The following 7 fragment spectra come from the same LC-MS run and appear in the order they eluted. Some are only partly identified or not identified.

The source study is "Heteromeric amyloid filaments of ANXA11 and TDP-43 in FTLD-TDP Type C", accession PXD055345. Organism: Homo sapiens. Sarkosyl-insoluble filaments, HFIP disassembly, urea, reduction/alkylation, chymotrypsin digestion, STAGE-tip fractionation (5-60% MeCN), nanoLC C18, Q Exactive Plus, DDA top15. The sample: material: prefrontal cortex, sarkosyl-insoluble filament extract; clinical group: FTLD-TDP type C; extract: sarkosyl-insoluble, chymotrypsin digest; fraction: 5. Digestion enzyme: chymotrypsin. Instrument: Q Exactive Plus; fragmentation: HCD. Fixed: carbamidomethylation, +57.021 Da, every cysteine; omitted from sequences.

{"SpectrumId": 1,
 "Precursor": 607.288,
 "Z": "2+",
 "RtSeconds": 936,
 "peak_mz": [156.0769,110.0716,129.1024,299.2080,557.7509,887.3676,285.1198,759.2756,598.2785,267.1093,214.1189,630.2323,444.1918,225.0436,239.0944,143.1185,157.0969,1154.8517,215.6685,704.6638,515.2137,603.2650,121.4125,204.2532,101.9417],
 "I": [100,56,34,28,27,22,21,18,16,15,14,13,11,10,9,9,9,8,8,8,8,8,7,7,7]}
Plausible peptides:
1. VGGIKEDTEEH | 0.99
Bonds covered: 9 of 10
Precursor neutral mass: 1212.561 Da
Peak assignments: 110.0716 is imm(H) | 129.1024 is a2 | 156.0769 is y1 | 157.0969 is b2 | 214.1189 is b3 | 267.1093 is y2-H2O | 285.1198 is y2 | 299.2080 is internal-GIK | 444.1918 is y7 2+ | 515.2137 is y4 | 557.7509 is y10 2+ | 598.2785 is prec-H2O 2+ | 630.2323 is y5 | 759.2756 is y6 | 887.3676 is y7

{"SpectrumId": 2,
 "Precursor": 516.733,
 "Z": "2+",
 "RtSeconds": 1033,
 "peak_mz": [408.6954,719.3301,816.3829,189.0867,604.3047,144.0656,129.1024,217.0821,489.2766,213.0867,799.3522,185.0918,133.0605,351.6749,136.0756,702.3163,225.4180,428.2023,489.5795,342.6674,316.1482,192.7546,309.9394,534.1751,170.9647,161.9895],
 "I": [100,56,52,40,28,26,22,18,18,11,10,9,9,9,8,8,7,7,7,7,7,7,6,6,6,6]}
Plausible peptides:
1. DTPDDSIRN | 0.99
Bonds covered: 5 of 8
Taxon: Homo sapiens
Precursor neutral mass: 1031.451 Da
Peak assignments: 133.0605 is y1 | 185.0918 is internal-PD-CO | 189.0867 is a2 | 213.0867 is internal-PD | 217.0821 is b2 | 316.1482 is internal-DSI | 408.6954 is y7 2+ | 489.2766 is y4 | 604.3047 is y5 | 719.3301 is y6 | 799.3522 is y7-NH3 | 816.3829 is y7

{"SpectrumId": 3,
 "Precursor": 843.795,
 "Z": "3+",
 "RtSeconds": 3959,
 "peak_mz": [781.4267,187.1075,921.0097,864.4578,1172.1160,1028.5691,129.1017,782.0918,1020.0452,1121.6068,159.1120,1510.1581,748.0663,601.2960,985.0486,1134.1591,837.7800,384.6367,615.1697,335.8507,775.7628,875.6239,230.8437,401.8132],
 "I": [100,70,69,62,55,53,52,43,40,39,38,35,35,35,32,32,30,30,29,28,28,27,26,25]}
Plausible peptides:
1. SVTAN(deam)SKIVVVTAGVRQQEGESRL | 0.85
Bonds covered: 7 of 23
Taxon: Homo sapiens
Precursor neutral mass: 2528.363 Da
Peak assignments: 159.1120 is a2 | 187.1075 is b2 | 748.0663 is y21 3+ | 837.7800 is prec-H2O 3+ | 864.4578 is y16 2+ | 921.0097 is y17 2+ | 985.0486 is b19 2+ | 1020.0452 is y19-NH3 2+ | 1028.5691 is y19 2+ | 1121.6068 is b22 2+ | 1172.1160 is y22 2+

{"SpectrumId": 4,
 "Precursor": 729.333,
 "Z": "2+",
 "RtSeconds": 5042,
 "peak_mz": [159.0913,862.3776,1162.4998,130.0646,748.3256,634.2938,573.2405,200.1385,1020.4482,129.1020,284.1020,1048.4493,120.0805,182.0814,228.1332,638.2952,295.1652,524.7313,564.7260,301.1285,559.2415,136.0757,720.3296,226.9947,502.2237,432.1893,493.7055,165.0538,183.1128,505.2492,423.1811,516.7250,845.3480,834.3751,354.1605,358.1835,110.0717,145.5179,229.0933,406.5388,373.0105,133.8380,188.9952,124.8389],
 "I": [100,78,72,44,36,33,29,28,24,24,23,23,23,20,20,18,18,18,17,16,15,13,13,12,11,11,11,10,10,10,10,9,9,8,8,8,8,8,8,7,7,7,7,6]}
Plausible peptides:
1. RGGSFENNWNIY as its M+1 isotope | 0.99
Bonds covered: 8 of 11
Taxon: Homo sapiens
Precursor neutral mass: 1456.651 Da (M+1 peak)
Peak assignments: 120.0805 is imm(F) | 136.0757 is imm(Y) | 159.0913 is imm(W) | 182.0814 is y1 | 200.1385 is internal-NI-CO | 228.1332 is internal-NI | 229.0933 is internal-NN | 295.1652 is y2 | 301.1285 is internal-NW | 358.1835 is b4 | 423.1811 is b8-NH3 2+ | 505.2492 is b5 | 524.7313 is b9 2+ | 573.2405 is b10-NH3 2+ | 634.2938 is b6 | 638.2952 is b11 2+ | 720.3296 is prec-NH3 2+ | 748.3256 is b7 | 845.3480 is b8-NH3 | 862.3776 is b8 | 1048.4493 is b9 | 1162.4998 is b10

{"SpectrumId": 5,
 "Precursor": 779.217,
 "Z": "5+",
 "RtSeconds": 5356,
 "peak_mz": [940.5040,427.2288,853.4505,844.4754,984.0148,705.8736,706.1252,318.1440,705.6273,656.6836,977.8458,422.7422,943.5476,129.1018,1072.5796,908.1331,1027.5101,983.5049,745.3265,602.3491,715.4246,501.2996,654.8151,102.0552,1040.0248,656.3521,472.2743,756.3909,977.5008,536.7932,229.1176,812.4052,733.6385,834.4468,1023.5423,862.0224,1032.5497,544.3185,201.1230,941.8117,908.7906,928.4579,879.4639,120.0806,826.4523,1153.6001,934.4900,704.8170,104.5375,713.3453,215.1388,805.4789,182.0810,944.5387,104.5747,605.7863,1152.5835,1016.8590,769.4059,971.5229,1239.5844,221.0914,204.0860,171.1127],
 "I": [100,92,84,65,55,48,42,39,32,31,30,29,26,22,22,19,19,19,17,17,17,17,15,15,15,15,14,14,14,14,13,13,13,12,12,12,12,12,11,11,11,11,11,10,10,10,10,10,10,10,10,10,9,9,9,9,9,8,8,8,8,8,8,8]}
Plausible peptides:
1. TGKTITLEVEPSDTIENVKAKIQDKEGIPPDQQRL as its M+1 isotope | 0.60
2. TGKTITLEVEPSDTIEN(deam)VKAKIQDKEGIPPDQQRL | 0.20
3. TGKTITLEVEPSDTIENVKAKIQ(deam)DKEGIPPDQQRL | 0.05
Precursor neutral mass: 3891.049 Da (M+1 peak)
Peak assignments (top candidate): 102.0552 is imm(E) | 171.1127 is internal-GI | 201.1230 is internal-EV-CO | 215.1388 is internal-TI | 229.1176 is internal-EV | 422.7422 is b8 2+ | 427.2288 is y7 2+ | 472.2743 is b9 2+ | 501.2996 is b5 | 536.7932 is b10 2+ | 544.3185 is y4 | 602.3491 is b6 | 715.4246 is b7 | 756.3909 is y6 | 769.4059 is y20 3+ | 826.4523 is b8-H2O | 844.4754 is b8 | 853.4505 is y7 | 908.1331 is y24 3+ | 940.5040 is y25 3+ | 943.5476 is b9 | 983.5049 is y26 3+ | 1023.5423 is y9 | 1072.5796 is b10 | 1152.5835 is y10 | 1153.6001 is y20 2+

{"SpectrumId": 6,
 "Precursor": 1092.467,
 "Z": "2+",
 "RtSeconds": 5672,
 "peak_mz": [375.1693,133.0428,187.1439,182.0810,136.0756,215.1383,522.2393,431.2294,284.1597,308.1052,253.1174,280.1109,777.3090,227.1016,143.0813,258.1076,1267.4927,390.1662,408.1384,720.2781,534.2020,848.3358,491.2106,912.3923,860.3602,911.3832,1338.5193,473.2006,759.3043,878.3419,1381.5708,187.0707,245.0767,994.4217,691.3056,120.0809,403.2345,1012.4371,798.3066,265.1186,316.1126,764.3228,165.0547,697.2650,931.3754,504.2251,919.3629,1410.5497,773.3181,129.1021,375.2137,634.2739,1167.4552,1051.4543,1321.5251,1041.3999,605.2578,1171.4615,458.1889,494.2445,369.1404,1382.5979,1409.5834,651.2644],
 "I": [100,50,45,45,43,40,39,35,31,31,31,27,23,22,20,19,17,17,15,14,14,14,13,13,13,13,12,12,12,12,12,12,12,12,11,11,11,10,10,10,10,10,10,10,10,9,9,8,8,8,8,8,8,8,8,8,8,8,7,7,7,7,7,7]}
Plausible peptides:
1. TICFPEYTGPNTYEDAAAY as its M+1 isotope | 0.85
Bonds covered: 7 of 18
Taxon: Homo sapiens
Precursor neutral mass: 2182.919 Da (M+1 peak)
Peak assignments: 120.0809 is imm(F) | 133.0428 is imm(C(cam)) | 136.0756 is imm(Y) | 182.0810 is y1 | 187.1439 is a2 | 215.1383 is b2 | 253.1174 is y2 | 258.1076 is internal-DAA | 316.1126 is internal-EDA | 375.1693 is b3 | 390.1662 is internal-PEY | 408.1384 is internal-YED | 491.2106 is internal-PEYT | 494.2445 is a4 | 504.2251 is b4-H2O | 522.2393 is b4 | 534.2020 is internal-CFPE | 605.2578 is internal-PNTYE | 720.2781 is internal-PNTYED | 911.3832 is b7 | 912.3923 is b7 13C | 994.4217 is b8-H2O | 1012.4371 is b8 | 1051.4543 is b9-H2O

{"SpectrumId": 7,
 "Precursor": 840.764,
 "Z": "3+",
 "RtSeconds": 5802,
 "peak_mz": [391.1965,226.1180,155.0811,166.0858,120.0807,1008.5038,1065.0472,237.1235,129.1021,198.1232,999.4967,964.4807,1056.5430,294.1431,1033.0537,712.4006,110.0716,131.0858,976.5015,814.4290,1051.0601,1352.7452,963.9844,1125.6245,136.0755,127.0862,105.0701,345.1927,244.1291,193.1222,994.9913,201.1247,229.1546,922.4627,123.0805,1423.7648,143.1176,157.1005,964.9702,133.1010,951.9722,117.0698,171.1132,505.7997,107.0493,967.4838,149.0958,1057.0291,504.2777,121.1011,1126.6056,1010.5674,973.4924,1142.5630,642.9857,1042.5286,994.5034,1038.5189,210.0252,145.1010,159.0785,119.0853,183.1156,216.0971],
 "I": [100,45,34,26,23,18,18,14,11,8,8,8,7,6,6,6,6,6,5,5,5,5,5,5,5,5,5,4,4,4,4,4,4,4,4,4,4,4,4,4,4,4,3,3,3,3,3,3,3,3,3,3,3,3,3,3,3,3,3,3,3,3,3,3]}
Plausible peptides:
1. KDVDRIIGLDQVAGM(ox)SETALPGAF as its M+1 isotope | 0.99
Bonds covered: 12 of 23
Taxon: Homo sapiens
Precursor neutral mass: 2519.270 Da (M+1 peak)
Peak assignments: 120.0807 is imm(F) | 127.0862 is internal-PG-CO | 143.1176 is internal-IG-CO | 155.0811 is internal-PG | 166.0858 is y1 | 171.1132 is internal-IG | 226.1180 is b2-H2O | 237.1235 is y2 | 244.1291 is b2 | 294.1431 is y3 | 391.1965 is y4 | 504.2777 is y5 | 505.7997 is b9 2+ | 712.4006 is b13 2+ | 814.4290 is b15 2+ | 922.4627 is b17 2+ | 963.9844 is b18-H2O 2+ | 964.4807 is b18-NH3 2+ | 999.4967 is b19-H2O 2+ | 1008.5038 is b19 2+ | 1056.5430 is b20-NH3 2+ | 1065.0472 is b20 2+ | 1125.6245 is b10 | 1352.7452 is b12 | 1423.7648 is b13